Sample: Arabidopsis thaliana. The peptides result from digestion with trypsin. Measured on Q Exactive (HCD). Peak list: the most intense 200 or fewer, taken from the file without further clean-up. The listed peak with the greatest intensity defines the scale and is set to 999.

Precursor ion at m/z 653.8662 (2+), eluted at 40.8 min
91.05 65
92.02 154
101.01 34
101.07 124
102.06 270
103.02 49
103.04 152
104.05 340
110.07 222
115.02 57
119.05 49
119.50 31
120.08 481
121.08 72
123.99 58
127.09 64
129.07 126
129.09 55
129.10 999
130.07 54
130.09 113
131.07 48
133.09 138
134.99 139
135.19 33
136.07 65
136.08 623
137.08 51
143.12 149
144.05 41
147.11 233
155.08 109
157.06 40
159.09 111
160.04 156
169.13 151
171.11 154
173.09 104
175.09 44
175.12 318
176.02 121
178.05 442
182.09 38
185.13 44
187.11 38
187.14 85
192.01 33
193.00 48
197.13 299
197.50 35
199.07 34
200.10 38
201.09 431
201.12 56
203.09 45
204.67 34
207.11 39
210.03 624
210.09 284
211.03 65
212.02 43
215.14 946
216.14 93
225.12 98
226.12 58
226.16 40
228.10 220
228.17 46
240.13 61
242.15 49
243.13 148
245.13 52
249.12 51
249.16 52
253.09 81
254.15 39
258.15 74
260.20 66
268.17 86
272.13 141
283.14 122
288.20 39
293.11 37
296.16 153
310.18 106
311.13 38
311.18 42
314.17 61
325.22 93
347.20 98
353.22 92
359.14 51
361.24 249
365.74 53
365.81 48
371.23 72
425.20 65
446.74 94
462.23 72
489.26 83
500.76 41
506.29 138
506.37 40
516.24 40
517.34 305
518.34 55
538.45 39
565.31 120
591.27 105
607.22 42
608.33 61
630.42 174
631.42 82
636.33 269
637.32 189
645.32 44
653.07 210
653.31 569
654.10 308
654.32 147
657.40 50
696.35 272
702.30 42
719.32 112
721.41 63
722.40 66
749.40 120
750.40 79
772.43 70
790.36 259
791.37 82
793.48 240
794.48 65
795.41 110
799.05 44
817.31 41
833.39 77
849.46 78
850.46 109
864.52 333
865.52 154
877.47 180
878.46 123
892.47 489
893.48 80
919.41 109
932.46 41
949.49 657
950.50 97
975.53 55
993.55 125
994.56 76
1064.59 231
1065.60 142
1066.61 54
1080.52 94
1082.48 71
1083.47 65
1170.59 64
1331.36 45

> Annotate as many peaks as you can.
102.06 = a(1); 129.10 = y(1)-H2O; 130.09 = y(1)-NH3; 136.08 = Y immonium; 137.08 = Y immonium iso1; 147.11 = y(1); 215.14 = a(2); 216.14 = a(2) iso1; 225.12 = b(2)-H2O; 240.13 = int. GVT-H2O; 243.13 = b(2); 258.15 = int. GVT; 260.20 = y(2); 272.13 = int. AEA; 296.16 = b(3)-H2O; 314.17 = b(3); 361.24 = y(3); 371.23 = int. LGVT; 425.20 = b(4)-H2O; 517.34 = y(5); 518.34 = y(5) iso1; 630.42 = y(6); 631.42 = y(6) iso1; 793.48 = y(7); 864.52 = y(8); 865.52 = y(8) iso1; 993.55 = y(9); 994.56 = y(9) iso1; 1064.59 = y(10); 1065.60 = y(10) iso1; 1066.61 = y(10) iso2

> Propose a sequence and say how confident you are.
EIAEAYLGVTIK (confident)

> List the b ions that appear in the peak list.
b2 and b3.